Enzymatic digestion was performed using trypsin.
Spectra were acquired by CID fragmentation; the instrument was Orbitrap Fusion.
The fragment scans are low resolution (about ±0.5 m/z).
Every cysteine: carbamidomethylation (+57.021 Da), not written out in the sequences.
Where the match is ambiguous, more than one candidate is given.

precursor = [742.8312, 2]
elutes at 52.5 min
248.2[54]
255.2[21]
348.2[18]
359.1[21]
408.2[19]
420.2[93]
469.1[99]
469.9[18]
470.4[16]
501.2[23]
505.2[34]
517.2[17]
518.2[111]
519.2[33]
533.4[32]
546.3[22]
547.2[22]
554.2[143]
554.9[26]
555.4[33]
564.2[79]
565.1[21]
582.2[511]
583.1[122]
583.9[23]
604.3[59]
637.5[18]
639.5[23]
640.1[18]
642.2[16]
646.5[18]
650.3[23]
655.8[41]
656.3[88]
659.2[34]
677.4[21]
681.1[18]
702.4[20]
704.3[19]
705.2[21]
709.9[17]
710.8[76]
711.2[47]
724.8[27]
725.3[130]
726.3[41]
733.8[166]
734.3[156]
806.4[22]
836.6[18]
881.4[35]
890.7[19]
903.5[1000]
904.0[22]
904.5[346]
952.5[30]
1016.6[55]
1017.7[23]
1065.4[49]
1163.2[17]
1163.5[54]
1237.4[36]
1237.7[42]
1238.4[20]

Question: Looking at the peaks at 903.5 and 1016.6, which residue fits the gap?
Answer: Here the gap is 113.1, a match for leucine or isoleucine (L/I) with its residue mass of 113.1.

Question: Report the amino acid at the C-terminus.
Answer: K, lysine.

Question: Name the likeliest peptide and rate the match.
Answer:
* SSM[Oxidation]M[Oxidation]IPSDALGDTK, almost certain, 99%

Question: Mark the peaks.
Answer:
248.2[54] [y2]
255.2[21] [?]
348.2[18] [?]
359.1[21] [?]
408.2[19] [?]
420.2[93] [y4]
469.1[99] [b4]
469.9[18] [b4 isotope]
470.4[16] [?]
501.2[23] [?]
505.2[34] [?]
517.2[17] [?]
518.2[111] [?]
519.2[33] [?]
533.4[32] [y5]
546.3[22] [?]
547.2[22] [?]
554.2[143] [a5]
554.9[26] [?]
555.4[33] [?]
564.2[79] [b5-H2O]
565.1[21] [b5-H2O isotope]
582.2[511] [b5]
583.1[122] [b5 isotope]
583.9[23] [?]
604.3[59] [y6]
637.5[18] [?]
639.5[23] [?]
640.1[18] [?]
642.2[16] [?]
646.5[18] [?]
650.3[23] [?]
655.8[41] [?]
656.3[88] [y12++]
659.2[34] [?]
677.4[21] [?]
681.1[18] [?]
702.4[20] [y7-NH3]
704.3[19] [?]
705.2[21] [?]
709.9[17] [?]
710.8[76] [?]
711.2[47] [?]
724.8[27] [?]
725.3[130] [?]
726.3[41] [?]
733.8[166] [precursor-H2O++]
734.3[156] [?]
806.4[22] [y8]
836.6[18] [?]
881.4[35] [b8]
890.7[19] [?]
903.5[1000] [y9]
904.0[22] [?]
904.5[346] [?]
952.5[30] [b9]
1016.6[55] [y10]
1017.7[23] [y10 isotope]
1065.4[49] [b10]
1163.2[17] [?]
1163.5[54] [y11]
1237.4[36] [b12]
1237.7[42] [?]
1238.4[20] [?]